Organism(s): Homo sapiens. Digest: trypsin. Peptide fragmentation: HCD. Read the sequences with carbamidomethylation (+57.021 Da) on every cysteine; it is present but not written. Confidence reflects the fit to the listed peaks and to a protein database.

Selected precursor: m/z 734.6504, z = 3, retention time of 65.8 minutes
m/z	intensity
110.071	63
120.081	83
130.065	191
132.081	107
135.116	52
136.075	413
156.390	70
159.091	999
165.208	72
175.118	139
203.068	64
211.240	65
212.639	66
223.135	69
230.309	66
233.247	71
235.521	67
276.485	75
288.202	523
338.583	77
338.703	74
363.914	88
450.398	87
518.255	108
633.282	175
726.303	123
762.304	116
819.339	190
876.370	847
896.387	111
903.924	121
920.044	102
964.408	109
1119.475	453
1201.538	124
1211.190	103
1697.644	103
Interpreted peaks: immonium F = 120.08, immonium Y = 136.08, immonium W = 159.09, y1 = 175.12, y2 = 288.20, y4 = 518.26, y5 = 633.28, y7 = 819.34, y8 = 876.37, b8 = 896.39, y10 = 1119.48
Matches: {"VNGFSNNYWGWGGEDDDLR isolated at M+1": "90%"}
PTMs: none
Formula: C97H129N27O33
Theoretical neutral mass: 2199.9246 Da
Matched intensity: 63%
Bond coverage: 8 of 18
Protein: Beta-1,4-galactosyltransferase 4 (B4GALT4, O60513)
Precursor neutral mass: 2200.929 Da (M+1 peak)
Stretches of unproven order: V1-Y8, G10-W11, G13-E14